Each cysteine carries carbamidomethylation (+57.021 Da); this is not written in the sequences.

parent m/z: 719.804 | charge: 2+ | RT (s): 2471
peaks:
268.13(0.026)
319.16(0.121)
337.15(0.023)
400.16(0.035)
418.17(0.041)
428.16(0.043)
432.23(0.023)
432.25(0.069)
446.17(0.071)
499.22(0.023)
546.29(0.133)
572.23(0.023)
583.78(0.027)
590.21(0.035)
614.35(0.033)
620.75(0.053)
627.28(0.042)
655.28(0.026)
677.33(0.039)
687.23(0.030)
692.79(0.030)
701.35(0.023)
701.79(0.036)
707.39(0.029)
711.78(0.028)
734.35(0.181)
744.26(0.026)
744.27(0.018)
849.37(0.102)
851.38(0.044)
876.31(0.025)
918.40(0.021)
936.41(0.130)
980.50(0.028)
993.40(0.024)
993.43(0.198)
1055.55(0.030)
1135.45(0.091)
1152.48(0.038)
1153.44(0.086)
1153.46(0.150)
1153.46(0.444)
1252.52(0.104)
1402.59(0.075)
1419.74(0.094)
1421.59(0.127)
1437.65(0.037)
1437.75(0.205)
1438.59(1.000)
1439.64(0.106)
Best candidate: EGVCGSDGMNIN(deam)GK
Confidence in the match: high
Molecular formula: C55H91N17O24S2; Calculated monoisotopic mass: 1437.5864 Da; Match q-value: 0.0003; Precursor neutral mass: 1437.593 Da; Order not shown by the fragments: N12-K14
Fragment ions: 268.13 = b3-H2O, 319.16 = y3, 418.17 = a4, 428.16 = b4-H2O, 432.25 = y4, 446.17 = b4, 546.29 = y5, 590.21 = b6, 655.28 = y13^2+, 677.33 = y6, 687.23 = b7-H2O, 734.35 = y7, 744.27 = b8-H2O, 849.37 = y8, 918.40 = y9-H2O, 936.41 = y9, 993.43 = y10, 1135.45 = y11-H2O, 1153.46 = y11, 1252.52 = y12, 1438.59 = precursor

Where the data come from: Proteins were cut into peptides with trypsin. The instrument used was timsTOF HT.